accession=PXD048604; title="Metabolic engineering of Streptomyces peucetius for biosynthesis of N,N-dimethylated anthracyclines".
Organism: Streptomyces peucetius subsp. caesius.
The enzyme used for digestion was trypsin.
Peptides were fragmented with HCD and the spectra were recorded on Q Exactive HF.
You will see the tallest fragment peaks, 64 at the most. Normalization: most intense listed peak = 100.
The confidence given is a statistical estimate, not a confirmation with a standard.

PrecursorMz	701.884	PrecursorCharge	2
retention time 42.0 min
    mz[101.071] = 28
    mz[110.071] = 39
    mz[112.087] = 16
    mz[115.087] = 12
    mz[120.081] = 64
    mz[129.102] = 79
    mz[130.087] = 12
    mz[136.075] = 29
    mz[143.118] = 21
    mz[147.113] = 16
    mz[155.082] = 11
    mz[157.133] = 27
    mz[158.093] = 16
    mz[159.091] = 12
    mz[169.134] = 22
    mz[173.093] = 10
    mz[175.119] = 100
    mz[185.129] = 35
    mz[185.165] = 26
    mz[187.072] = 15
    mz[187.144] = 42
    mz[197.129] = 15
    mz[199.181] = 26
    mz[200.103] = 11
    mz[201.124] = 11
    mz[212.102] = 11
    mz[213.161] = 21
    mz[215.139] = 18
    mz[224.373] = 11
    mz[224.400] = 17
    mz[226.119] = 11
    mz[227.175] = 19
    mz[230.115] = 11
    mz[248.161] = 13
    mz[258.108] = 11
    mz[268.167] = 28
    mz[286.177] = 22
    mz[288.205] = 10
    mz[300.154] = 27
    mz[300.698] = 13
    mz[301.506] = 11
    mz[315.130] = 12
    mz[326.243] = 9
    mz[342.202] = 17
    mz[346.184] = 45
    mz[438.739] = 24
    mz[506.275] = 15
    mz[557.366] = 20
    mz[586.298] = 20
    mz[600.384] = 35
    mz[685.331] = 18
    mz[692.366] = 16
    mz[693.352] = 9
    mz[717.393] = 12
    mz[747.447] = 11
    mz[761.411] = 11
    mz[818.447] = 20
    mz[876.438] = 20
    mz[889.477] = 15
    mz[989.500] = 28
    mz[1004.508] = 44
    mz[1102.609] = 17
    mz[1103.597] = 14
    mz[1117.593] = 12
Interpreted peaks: 129.102 = y1-H2O, 130.087 = y1-NH3, 147.113 = y1, 157.133 = a2, 185.129 = b2, 248.161 = y2, 268.167 = b3-H2O, 286.177 = b3, 557.366 = y5, 717.393 = y6, 818.447 = y7, 889.477 = y8, 1004.508 = y9, 1117.593 = y10
Ranking:
1) LATIDATC[Carbamidomethyl]PLVTK (0.99)
PTMs: carbamidomethylation on C8
Calculated monoisotopic mass: 1401.7538 Da
Matched intensity: 25%
Bonds covered: 9 of 12
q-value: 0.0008
Taxon: Streptomyces peucetius
Observed mass: 1401.753 Da
Residues the ladder does not order: L1-A2, P9-V11